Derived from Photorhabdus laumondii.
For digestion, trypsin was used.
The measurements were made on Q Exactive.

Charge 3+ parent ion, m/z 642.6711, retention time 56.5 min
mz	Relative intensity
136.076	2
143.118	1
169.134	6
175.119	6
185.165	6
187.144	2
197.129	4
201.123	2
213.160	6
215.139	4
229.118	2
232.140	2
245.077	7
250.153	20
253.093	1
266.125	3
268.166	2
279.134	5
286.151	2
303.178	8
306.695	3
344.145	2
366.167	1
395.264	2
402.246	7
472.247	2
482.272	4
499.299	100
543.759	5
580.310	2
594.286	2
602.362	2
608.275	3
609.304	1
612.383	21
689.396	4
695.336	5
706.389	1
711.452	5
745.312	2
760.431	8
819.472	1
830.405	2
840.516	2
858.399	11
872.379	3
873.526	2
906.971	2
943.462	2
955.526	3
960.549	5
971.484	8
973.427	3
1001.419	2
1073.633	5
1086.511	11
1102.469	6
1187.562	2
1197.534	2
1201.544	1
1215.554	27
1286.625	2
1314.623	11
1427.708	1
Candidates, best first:
- ITLDHDYIDEVLPVAGR, 0.99
Formula: C86H136N22O28 | Calculated monoisotopic mass: 1924.9894 Da | Cleavages seen: 13 of 16 | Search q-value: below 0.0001 | Order not shown by the fragments: I1-T2, L3-H5
Fragment assignments:
- 136.076: imm Y
- 175.119: y1
- 185.165: internal VL-CO
- 187.144: a2
- 197.129: b2-H2O
- 201.123: internal LD-CO
- 213.160: internal VL
- 215.139: b2
- 229.118: internal LD
- 232.140: y2
- 245.077: internal DE
- 250.153: y5 2+
- 253.093: internal DH
- 268.166: internal PVA
- 286.151: y3-NH3
- 303.178: y3
- 306.695: y6 2+
- 344.145: internal DEV
- 402.246: y4
- 482.272: y5-NH3
- 499.299: y5
- 543.759: b9 2+
- 580.310: b5
- 608.275: b10 2+
- 612.383: y6
- 695.336: b6
- 711.452: y7
- 830.405: a7
- 858.399: b7
- 955.526: y9
- 971.484: b8
- 1086.511: b9
- 1187.562: a10
- 1197.534: b10-H2O
- 1215.554: b10
- 1286.625: a11
- 1314.623: b11
- 1427.708: b12